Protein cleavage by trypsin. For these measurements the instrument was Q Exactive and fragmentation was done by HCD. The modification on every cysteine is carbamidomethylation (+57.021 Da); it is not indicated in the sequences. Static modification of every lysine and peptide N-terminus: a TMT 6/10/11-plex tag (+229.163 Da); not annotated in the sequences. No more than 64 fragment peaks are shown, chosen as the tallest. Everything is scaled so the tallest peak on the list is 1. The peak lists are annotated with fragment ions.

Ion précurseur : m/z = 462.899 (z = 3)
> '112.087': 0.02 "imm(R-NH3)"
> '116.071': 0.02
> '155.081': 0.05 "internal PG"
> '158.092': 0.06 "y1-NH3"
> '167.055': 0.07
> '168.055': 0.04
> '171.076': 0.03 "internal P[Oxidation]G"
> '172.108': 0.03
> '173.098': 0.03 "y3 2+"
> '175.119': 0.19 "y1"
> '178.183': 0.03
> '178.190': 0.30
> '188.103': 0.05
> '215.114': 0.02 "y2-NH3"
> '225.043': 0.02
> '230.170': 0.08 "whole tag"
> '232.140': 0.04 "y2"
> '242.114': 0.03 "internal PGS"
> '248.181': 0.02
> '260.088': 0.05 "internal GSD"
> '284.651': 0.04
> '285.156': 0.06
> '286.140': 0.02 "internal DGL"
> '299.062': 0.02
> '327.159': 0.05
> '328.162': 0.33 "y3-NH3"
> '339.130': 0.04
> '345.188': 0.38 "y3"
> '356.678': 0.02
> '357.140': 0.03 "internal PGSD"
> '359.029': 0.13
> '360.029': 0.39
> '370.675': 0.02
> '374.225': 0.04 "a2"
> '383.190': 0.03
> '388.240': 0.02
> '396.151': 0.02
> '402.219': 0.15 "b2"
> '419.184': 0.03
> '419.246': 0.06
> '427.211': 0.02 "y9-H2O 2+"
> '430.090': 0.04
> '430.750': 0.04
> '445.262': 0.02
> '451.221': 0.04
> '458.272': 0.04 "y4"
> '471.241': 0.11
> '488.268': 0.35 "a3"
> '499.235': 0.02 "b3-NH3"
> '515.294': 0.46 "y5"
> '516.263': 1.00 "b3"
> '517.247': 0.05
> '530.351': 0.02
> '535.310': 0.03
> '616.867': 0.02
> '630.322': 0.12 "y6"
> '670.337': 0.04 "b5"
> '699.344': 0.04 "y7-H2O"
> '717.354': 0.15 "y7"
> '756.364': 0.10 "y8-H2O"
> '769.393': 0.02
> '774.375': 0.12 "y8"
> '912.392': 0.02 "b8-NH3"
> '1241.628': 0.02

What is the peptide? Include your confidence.
DGNPGSDGLP[Oxidation]GR
Posterior probability: 0.90
Other possibilities: none close